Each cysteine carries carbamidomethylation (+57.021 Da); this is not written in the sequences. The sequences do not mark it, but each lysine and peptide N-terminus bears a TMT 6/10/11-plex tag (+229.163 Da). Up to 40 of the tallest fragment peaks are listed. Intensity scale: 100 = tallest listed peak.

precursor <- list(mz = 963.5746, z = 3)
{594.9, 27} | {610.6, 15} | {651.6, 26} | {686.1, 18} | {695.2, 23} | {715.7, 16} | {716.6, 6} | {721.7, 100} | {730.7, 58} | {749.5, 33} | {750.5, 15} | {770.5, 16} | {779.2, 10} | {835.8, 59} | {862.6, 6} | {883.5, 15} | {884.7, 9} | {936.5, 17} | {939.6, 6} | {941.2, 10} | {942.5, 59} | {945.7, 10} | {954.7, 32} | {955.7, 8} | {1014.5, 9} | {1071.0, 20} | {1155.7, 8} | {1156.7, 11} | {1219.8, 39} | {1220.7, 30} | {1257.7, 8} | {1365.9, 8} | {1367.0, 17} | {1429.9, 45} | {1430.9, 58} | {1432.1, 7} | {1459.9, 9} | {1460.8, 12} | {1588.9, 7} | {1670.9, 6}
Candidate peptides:
1. ANLLEIAPHLSAPLPIM[+15.9949]LPLYK (secure)
Theoretical neutral mass: 2887.7015 Da; Intensity explained: 75%; Source protein: Glycerol-3-phosphate dehydrogenase, mitochondrial (Gpd2, Q64521); Position in protein: 145-166; Neutral mass: 2887.702 Da
Fragment assignments: b9++ at 594.9 | y8++ at 610.6 | b10++ at 651.6 | b11-H2O++ at 686.1 | b11++ at 695.2 | y10++ at 715.7 | b12-H2O++ at 721.7 | b12++ at 730.7 | y4+ at 749.5 | y4+ M+1 at 750.5 | b5+ at 770.5 | b13++ at 779.2 | b14++ at 835.8 | y5+ at 862.6 | b6+ at 883.5 | b6+ M+1 at 884.7 | b7-H2O+ at 936.5 | b7+ at 954.7 | b7+ M+1 at 955.7 | b17++ at 1014.5 | b18++ at 1071.0 | y8+ at 1219.8 | y8+ M+1 at 1220.7 | b21++ at 1257.7 | y10+ at 1429.9 | b12+ at 1459.9

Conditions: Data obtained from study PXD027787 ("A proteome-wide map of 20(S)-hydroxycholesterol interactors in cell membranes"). The sample derives from Mus musculus. Conditions of this sample: strain: NIH3T3; material: cell lysate; extract: biotinylated 20(S)-hydroxycholesterol probe pulldown; method: TMT6plex labelling, real-time search. Proteins were subjected to digestion with trypsin. Fragmentation was carried out by CID. Fragment tolerance: 0.5 m/z.